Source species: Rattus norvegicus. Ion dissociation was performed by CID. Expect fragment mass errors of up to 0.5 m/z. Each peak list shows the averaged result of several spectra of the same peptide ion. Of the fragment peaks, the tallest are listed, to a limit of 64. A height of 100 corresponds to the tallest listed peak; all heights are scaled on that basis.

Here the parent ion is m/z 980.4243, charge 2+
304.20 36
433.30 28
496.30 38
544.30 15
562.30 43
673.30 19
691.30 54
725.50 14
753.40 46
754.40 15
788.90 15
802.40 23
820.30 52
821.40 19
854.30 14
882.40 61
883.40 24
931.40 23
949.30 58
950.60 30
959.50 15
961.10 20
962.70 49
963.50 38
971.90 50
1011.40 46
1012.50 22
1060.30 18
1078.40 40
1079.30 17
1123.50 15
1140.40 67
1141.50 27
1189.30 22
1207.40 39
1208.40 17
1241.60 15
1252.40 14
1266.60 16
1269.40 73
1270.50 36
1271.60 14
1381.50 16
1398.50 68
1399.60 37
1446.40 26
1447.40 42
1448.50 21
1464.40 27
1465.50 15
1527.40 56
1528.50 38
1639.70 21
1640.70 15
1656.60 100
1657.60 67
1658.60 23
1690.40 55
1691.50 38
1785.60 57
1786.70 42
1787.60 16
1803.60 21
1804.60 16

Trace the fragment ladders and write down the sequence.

The precursor appears at m/z 980.4243 with charge 2+; its neutral mass is 1958.834 Da.

Reading from the C-terminal end, the y series starts at water plus a proton (19.018):
y2 304.20: +285.18 = a gap that may be E + R, or V + W (this step gives no order)
y3 433.30: +129.10 = E
y4 562.30: +129.00 = E
y5 691.30: +129.00 = E
y6 820.30: +129.00 = E
y7 949.30: +129.00 = E
y8 1078.40: +129.10 = E
y9 1207.40: +129.00 = E
y11 1464.40: +257.00 = a gap that may be A + W, or E + K/Q, or R + T (this step gives no order)
y13 1690.40: +226.00 = a gap that may be E + P, or L/I + L/I (this step gives no order)
y14 1803.60: +113.20 = L/I
Gap between the last y ion and the whole peptide (MH+): 156.24 = R

Beginning at a proton (1.007), read the b ions from the N-terminus:
b ion 496.30: +495.29 = an unresolved gap
b ion 753.40: +257.10 = a gap that may be A + W, or E + K/Q, or R + T (this step gives no order)
b ion 882.40: +129.00 = E
b ion 1011.40: +129.00 = E
b ion 1140.40: +129.00 = E
b ion 1269.40: +129.00 = E
b ion 1398.50: +129.10 = E
b ion 1527.40: +128.90 = E
b ion 1656.60: +129.20 = E
b ion 1785.60: +129.00 = E
Last b -> MH+ - H2O (whole peptide): 156.23 = R

These singly charged ions give only part of the sequence: RL[226.00 Da][257.10 Da]EEEEEEEER. L = Leu or Ile.

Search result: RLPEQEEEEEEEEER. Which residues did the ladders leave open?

- PE: calculated 226.095, observed 226.00
- QE: calculated 257.101, observed 257.10
The peptide's calculated mass is 1958.834 Da.

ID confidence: 99%
Fragment annotation: 304.20 y2; 433.30 y3; 496.30 b4; 544.30 y4-H2O; 562.30 y4; 673.30 y5-H2O; 691.30 y5; 725.50 a6; 753.40 b6; 754.40 b6 isotope; 802.40 y6-H2O; 820.30 y6; 821.40 y6 isotope; 854.30 a7; 882.40 b7; 883.40 b7 isotope; 931.40 y7-H2O; 949.30 y7; 1011.40 b8; 1012.50 b8 isotope; 1060.30 y8-H2O; 1078.40 y8; 1079.30 y8 isotope; 1123.50 b9-NH3; 1140.40 b9; 1141.50 b9 isotope; 1189.30 y9-H2O; 1207.40 y9; 1208.40 y9 isotope; 1252.40 b10-NH3; 1269.40 b10; 1270.50 b10 isotope; 1381.50 b11-NH3; 1398.50 b11; 1399.60 b11 isotope; 1446.40 y11-H2O; 1464.40 y11; 1465.50 y11 isotope; 1527.40 b12; 1528.50 b12 isotope; 1639.70 b13-NH3; 1640.70 b13-NH3 isotope; 1656.60 b13; 1657.60 b13 isotope; 1690.40 y13; 1691.50 y13 isotope; 1785.60 b14; 1786.70 b14 isotope; 1803.60 y14; 1804.60 y14 isotope